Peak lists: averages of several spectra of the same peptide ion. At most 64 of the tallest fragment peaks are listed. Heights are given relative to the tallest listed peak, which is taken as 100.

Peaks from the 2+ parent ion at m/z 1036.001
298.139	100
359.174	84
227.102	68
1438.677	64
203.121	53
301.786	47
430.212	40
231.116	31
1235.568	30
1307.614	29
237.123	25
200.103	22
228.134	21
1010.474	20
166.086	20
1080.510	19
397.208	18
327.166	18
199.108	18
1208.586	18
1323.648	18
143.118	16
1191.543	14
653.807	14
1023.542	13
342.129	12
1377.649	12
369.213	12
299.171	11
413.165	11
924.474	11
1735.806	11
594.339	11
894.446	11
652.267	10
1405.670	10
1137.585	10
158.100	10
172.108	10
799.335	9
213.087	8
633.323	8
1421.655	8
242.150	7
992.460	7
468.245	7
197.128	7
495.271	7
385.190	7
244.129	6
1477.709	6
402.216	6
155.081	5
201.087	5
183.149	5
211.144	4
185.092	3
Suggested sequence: MVQAPIFHVNADDPEAVAF
Confidence: very high, 99%
Calculated monoisotopic mass: 2069.9881 Da | Protein match: 2-oxoglutarate dehydrogenase E1 component (sucA, P0AFG3) | Residues: 414-432 | Taxon: Escherichia coli
What each peak is: 166.086 [y1], 203.121 [a2], 231.116 [b2], 237.123 [y2], 242.150 [int. AVA], 298.139 [int. PEA], 299.171 [int. VQA], 342.129 [int. DPE], 359.174 [b3], 397.208 [int. PEAV], 402.216 [a4], 413.165 [int. DPEA], 430.212 [b4], 468.245 [int. PEAVA], 495.271 [int. PIFH], 594.339 [int. PIFHV], 633.323 [y6], 924.474 [b8], 1023.542 [b9], 1137.585 [b10], 1323.648 [b12], 1421.655 [b13-NH3], 1438.677 [b13], 1735.806 [b16]

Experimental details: The sample was prepared from Escherichia coli. The experiment used HCD for fragmentation.